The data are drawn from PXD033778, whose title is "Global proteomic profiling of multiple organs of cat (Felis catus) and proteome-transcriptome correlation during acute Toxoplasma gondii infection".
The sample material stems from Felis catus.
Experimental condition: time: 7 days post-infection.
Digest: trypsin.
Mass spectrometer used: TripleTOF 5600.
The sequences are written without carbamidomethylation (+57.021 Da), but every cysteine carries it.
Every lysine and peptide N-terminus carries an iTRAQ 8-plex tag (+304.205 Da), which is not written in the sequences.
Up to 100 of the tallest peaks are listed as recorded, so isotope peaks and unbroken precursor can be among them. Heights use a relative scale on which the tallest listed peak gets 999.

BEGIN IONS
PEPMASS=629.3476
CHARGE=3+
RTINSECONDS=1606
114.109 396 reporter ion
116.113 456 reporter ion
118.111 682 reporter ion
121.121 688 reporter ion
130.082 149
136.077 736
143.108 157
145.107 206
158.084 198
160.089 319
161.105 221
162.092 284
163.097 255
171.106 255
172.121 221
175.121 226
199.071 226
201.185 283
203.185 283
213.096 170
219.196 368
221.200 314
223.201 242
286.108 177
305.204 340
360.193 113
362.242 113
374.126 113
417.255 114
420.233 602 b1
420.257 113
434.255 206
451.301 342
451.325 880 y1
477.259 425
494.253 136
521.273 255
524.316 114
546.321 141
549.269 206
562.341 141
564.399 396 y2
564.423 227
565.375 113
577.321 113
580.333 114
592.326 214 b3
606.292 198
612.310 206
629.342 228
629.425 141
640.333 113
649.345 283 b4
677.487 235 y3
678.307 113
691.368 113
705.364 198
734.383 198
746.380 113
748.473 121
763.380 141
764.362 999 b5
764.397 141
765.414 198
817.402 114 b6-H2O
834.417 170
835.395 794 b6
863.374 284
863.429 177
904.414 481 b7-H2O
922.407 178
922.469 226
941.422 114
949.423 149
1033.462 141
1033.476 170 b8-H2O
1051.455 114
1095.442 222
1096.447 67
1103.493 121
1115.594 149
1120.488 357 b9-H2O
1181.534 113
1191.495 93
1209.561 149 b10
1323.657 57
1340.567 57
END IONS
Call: DTAGDASESALLK
Estimated confidence: almost certain
PTMs: only the fixed ones
Molecular formula: C66[13C]14H136N20[15N]2O29
Theoretical neutral mass: 1885.0254 Da
Mass error: -2.3 ppm
Share of listed intensity explained: 37%
Source protein: Sodium/potassium-transporting ATPase subunit alpha (ATP1A2, A0ABI7WVX8)
Observed mass: 1885.021 Da